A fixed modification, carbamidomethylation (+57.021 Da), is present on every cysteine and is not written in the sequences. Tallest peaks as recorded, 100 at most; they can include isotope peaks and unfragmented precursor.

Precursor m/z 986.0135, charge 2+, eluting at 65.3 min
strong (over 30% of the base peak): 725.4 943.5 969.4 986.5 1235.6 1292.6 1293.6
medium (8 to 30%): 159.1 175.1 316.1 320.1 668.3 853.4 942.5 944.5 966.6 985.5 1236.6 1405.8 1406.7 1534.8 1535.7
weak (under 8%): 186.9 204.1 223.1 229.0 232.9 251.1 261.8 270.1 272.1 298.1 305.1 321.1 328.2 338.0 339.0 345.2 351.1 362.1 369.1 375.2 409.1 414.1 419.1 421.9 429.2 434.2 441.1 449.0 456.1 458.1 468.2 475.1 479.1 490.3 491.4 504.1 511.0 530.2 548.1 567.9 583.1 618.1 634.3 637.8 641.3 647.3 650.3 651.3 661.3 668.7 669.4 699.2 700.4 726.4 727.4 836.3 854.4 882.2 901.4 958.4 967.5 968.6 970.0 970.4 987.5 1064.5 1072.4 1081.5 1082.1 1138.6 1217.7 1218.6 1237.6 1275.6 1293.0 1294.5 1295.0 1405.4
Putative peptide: SYSVELGPGDLQGPPVISR, very strong, 99%
Mods: none | Explained intensity: 47% | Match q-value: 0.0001 | Neutral mass: 1970.012 Da | Order taken from the database: P14-V16, I17-S18
Labelled peaks: y(1) at 175.1 | a(2) at 223.1 | b(2) at 251.1 | b(3)-H2O at 320.1 | b(3) at 338.0 | y(3) at 375.2 | a(4) at 409.1 | b(4)-H2O at 419.1 | b(5)-H2O at 548.1 | y(6)-H2O at 650.3 | b(6)-H2O at 661.3 | y(6) at 668.3 | y(7) at 725.4 | y(7) 13C at 726.4 | y(8)-NH3 at 836.3 | y(8) at 853.4 | y(8) 13C at 854.4 | y(18)²⁺ at 942.5 | y(9) at 966.6 | y(9) 13C at 967.5 | y(10)-NH3 at 1064.5 | y(10) at 1081.5 | y(11) at 1138.6 | y(12)-H2O at 1217.7 | y(12) at 1235.6 | y(12) 13C at 1236.6 | y(13) at 1292.6 | y(14) at 1405.8 | y(14) 13C at 1406.7 | y(15) at 1534.8 | y(15) 13C at 1535.7

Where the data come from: The proteins were cleaved with trypsin. Tandem mass spectra were obtained by HCD. Fragment m/z values are accurate only to about 0.5.